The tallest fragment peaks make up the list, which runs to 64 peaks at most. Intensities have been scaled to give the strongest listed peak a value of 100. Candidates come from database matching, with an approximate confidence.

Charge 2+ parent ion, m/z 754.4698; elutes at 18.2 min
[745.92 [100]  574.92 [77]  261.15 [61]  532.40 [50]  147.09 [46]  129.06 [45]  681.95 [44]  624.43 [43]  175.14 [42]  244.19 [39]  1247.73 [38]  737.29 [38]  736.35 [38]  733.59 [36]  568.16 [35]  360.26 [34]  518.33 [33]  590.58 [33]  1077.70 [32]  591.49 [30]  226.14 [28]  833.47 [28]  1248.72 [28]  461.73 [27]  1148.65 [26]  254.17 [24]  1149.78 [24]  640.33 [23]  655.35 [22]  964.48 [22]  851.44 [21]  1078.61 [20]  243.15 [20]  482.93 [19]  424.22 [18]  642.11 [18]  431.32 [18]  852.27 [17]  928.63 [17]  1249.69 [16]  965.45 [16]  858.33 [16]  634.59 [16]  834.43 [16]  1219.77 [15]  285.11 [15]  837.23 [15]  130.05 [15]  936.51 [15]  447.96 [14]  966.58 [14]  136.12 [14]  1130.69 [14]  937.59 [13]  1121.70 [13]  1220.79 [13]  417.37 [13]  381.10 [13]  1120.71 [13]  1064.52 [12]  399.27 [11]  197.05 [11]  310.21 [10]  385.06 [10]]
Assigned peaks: y1 at 147.09 | y2 at 261.15 | y3 at 360.26 | y4 at 431.32 | b3 at 399.27 | b6 at 655.35 | b8 at 851.44 | b9 at 964.48 | b9²⁺ at 482.93 | b10 at 1077.70 | b11 at 1148.65 | b11²⁺ at 574.92 | b12 at 1247.73 | b12²⁺ at 624.43 | y1-H2O at 129.06 | y2-H2O at 243.15 | y6-NH3 at 640.33 | b8-H2O at 833.47 | b11-H2O at 1130.69 | a11 at 1120.71 | a12 at 1219.77 | parent-H2O²⁺ at 745.92 | b9+i at 965.45 | b10+i at 1078.61 | b11+i at 1149.78 | b12+i at 1248.72
Best hit: LREGKAPVILAVNK [0.99]
Molecular formula: C68H122N20O18 | Calculated monoisotopic mass: 1506.9246 Da | Intensity explained: 49% | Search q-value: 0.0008

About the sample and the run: The proteins had been digested by trypsin. Setup: Orbitrap Fusion, HCD. Fragment tolerance: 0.5 m/z.